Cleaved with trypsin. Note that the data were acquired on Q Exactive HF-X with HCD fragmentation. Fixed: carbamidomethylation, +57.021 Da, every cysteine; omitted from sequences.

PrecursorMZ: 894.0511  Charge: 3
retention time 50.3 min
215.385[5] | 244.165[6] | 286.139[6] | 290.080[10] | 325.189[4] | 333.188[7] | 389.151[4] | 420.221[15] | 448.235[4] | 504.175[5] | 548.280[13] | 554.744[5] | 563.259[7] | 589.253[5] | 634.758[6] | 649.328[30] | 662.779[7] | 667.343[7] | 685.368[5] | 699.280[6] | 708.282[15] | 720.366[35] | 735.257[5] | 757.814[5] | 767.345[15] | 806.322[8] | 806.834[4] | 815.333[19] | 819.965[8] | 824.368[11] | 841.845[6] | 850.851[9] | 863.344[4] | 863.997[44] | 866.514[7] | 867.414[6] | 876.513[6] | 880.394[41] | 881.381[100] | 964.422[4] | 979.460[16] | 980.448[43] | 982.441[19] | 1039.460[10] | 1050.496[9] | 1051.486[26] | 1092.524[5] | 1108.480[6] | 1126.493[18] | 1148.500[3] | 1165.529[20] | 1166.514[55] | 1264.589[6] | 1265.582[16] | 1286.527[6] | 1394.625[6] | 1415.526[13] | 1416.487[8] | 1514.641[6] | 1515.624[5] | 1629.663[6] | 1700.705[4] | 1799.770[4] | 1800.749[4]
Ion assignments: no ion series assigned
Leading candidate: no peptide assigned